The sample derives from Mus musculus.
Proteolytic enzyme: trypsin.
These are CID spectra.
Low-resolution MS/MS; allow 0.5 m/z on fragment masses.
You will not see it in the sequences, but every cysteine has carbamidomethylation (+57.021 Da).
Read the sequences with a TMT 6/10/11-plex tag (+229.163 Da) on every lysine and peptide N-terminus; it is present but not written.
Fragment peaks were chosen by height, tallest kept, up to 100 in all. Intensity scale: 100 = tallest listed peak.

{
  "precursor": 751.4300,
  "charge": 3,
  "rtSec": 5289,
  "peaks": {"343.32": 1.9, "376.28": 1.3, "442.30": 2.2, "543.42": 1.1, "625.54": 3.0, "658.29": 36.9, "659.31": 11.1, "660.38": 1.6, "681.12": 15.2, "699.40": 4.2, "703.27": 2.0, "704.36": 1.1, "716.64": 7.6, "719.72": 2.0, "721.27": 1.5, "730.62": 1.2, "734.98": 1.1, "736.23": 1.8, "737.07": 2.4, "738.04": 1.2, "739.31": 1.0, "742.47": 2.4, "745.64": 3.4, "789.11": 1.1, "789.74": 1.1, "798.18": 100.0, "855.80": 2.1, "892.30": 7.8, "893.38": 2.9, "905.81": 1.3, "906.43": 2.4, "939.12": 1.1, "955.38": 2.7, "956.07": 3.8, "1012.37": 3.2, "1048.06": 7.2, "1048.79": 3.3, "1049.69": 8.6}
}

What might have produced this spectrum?
LVTDPTFKPCQMK [99%]

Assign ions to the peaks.
442.30 (b2), 625.54 (y6++), 658.29 (b4), 659.31 (b4 iso1), 681.12 (b8++), 745.64 (parent-H2O+++), 798.18 (y9++), 855.80 (y10++), 892.30 (y5), 893.38 (y5 iso1), 955.38 (y12++)